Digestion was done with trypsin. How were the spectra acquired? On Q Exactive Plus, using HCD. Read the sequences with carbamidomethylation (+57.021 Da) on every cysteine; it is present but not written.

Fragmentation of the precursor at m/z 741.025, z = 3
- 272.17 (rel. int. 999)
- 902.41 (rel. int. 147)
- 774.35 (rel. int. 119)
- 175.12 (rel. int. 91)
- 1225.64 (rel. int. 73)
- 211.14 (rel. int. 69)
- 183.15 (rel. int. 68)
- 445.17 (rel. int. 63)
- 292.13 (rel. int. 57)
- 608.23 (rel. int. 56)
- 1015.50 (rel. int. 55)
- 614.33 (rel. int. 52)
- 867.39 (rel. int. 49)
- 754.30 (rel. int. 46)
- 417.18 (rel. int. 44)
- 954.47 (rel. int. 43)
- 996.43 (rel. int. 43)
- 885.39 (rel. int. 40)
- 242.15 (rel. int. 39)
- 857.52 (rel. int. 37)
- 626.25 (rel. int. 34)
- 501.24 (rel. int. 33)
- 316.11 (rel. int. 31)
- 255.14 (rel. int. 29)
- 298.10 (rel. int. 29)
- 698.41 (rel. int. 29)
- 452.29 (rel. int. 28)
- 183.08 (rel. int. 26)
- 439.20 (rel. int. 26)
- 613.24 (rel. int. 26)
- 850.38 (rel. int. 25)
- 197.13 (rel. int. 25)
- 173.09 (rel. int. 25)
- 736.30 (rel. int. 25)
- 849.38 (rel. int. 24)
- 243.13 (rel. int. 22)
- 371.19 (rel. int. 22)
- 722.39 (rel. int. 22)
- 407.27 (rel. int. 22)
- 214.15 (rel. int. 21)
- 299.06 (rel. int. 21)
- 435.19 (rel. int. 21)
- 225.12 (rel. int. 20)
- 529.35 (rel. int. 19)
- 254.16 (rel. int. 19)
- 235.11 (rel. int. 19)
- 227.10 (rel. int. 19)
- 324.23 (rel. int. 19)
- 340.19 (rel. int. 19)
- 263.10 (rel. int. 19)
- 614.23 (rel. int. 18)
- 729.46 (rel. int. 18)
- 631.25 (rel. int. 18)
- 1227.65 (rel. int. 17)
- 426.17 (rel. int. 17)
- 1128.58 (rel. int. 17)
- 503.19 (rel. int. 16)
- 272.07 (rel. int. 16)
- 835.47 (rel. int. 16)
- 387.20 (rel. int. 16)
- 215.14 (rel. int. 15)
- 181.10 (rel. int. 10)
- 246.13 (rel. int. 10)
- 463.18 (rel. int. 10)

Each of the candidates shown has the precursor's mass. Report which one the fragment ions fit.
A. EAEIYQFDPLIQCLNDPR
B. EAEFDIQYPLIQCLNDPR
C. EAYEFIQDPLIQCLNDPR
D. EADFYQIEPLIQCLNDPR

D
Matched b and y ions stand at 11 for A, 11 for B, 11 for C and 16 for D.

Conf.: 99%
Fragment annotation:
  173.09 a2
  175.12 y1
  183.08 b2-H2O
  183.15 internal PL-CO
  211.14 internal PL
  214.15 internal QI-CO
  215.14 internal IE-CO
  225.12 internal IE-H2O
  227.10 internal EP
  235.11 internal DF-CO
  242.15 internal QI
  243.13 internal IE
  254.16 y2-H2O
  255.14 y2-NH3
  263.10 internal DF
  272.17 y2
  292.13 internal YQ
  298.10 b3-H2O
  316.11 b3
  324.23 internal PLI
  340.19 internal IEP
  371.19 internal QIE
  387.20 y3
  426.17 internal DFY
  435.19 a4
  439.20 internal FYQ
  445.17 b4-H2O
  452.29 internal PLIQ
  463.18 b4
  501.24 y4
  503.19 internal CLND
  608.23 b5-H2O
  614.33 y5
  626.25 b5
  736.30 b6-H2O
  754.30 b6
  774.35 y6
  849.38 b7-H2O
  850.38 b7-H2O iso1
  867.39 b7
  885.39 y7-NH3
  902.41 y7
  996.43 b8
  1015.50 y8
  1128.58 y9
  1225.64 y10